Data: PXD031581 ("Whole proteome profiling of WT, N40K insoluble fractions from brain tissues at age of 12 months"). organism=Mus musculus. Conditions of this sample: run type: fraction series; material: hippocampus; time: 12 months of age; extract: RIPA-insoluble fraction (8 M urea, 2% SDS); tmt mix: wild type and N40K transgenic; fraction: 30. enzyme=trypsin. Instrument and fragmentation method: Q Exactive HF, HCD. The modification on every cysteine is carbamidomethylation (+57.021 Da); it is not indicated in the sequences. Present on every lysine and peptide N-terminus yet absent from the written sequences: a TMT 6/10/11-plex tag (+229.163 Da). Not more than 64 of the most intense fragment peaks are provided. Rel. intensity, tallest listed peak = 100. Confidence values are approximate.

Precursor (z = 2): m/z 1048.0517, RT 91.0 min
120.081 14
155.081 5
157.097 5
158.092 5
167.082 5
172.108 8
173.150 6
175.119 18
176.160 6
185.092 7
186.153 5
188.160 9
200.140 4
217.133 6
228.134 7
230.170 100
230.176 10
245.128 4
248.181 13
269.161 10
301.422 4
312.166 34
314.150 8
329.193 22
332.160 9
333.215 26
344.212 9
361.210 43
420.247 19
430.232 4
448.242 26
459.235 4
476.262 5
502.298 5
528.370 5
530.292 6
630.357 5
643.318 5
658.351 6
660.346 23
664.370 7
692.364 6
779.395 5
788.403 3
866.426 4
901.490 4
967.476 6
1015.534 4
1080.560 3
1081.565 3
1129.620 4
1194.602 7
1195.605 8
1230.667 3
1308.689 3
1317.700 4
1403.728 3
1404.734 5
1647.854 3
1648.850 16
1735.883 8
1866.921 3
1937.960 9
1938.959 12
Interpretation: MSPFSSTLNLQPSFPGR, probability 99%
Modified residues: only the fixed ones | Calculated monoisotopic mass: 2094.0771 Da | Error: +5.6 ppm | Cleavages seen: 13 of 16 | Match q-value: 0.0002 | Protein's organism: Mus musculus | Neutral mass: 2094.089 Da | Order taken from the database: P3-F4, P12-S13, P15-G16
Fragment matches:
F immonium: 120.081
int. PG: 155.081
int. SP-CO: 157.097
y1-NH3: 158.092
int. SP-H2O: 167.082
y1: 175.119
int. SP: 185.092
int. LN-CO: 200.140
int. PF-CO: 217.133
int. LN: 228.134
cleaved tag: 230.170
int. PF: 245.128
y3-NH3: 312.166
int. SPF-H2O: 314.150
y3: 329.193
int. SPF: 332.160
a1: 333.215
b1: 361.210
a2: 420.247
b2-H2O: 430.232
b2: 448.242
y4-NH3: 459.235
y4: 476.262
y6-NH3: 643.318
y6: 660.346
a4: 664.370
b4: 692.364
b5: 779.395
y7: 788.403
b6: 866.426
y8: 901.490
b7: 967.476
y9: 1015.534
b8: 1080.560
b8 M+1: 1081.565
b9: 1194.602
b9 M+1: 1195.605
y13: 1403.728
y13 M+1: 1404.734
y15: 1647.854